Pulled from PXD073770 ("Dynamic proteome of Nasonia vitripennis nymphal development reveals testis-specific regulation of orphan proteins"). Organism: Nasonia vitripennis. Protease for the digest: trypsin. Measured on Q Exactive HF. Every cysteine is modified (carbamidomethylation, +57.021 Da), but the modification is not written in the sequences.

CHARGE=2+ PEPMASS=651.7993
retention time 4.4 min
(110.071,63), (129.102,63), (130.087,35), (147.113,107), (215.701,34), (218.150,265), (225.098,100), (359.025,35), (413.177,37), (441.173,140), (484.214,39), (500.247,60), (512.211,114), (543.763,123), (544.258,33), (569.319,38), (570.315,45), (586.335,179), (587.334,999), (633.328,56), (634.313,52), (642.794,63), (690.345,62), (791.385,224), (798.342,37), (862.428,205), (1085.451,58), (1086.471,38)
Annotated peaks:
  147.11 y(1)+ +K
  218.15 y(2)+ +A
  690.35 y(8)+
  791.39 y(9)+ +T
  862.43 y(10)+ +A
  500.25 y(11)++ +H
  543.76 y(12)++ +S
  441.17 b(4)+
  512.21 b(5)+ +A
  798.34 b(9)+
  1085.45 b(12)+ +TAD
  129.10 y(1)-H2O+
  130.09 y(1)-NH3+
  413.18 a(4)+
  484.21 a(5)+
  642.79 parent-H2O++
  225.10 internal-SH
  110.07 immonium H
Candidate: TDSHATGGATADAK
Confidence: almost certain
Alternative assignments: -
Elemental formula: C51H83N17O23
Precursor mass error: -0.6 ppm
Intensity explained: 54%
Backbone bonds with an ion: 8 of 13
Protein: Uncharacterized protein (A0A7M7LM08)